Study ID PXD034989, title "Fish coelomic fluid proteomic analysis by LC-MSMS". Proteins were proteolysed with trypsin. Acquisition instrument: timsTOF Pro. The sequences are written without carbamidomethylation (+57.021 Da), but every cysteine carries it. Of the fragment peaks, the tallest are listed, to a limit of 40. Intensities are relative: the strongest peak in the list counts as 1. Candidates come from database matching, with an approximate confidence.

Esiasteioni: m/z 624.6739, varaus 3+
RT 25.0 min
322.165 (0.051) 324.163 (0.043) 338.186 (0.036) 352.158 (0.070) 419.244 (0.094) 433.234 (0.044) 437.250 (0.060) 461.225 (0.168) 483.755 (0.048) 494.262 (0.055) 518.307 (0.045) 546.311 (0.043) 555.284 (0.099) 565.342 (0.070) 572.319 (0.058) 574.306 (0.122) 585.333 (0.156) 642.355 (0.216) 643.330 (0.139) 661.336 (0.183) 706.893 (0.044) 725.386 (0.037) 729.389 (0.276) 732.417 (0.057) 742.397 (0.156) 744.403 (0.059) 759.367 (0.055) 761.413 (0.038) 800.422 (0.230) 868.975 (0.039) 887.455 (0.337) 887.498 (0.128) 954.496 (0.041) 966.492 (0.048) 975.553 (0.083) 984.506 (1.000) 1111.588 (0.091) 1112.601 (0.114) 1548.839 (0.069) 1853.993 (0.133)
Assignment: HSVHISVKPSASGPAIER (0.99)
PTMs: none
Chemical formula: C81H134N26O25
Monoisotopic mass: 1871.0013 Da
Precursor error: -0.8 ppm
Explained intensity: 73%
Backbone bonds with an ion: 11 of 17
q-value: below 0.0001
Protein: Vitellogenin (LOC100136426, A0A1S3P927)
Location: 1023-1040
Observed mass: 1871.000 Da
Residues the ladder does not order: H1-V3, P14-R18
Explained peaks:
b6-H2O++: 322.17
b3: 324.16
internal SVHI: 437.25
b4: 461.23
y10-H2O++: 483.76
a5: 546.31
b11++: 572.32
b5: 574.31
y5: 585.33
y6: 642.36
b6-H2O: 643.33
b6: 661.34
y7: 729.39
b7-H2O: 742.40
y8: 800.42
y9: 887.46
y10-H2O: 966.49
y10: 984.51
y11: 1112.60
y15: 1548.84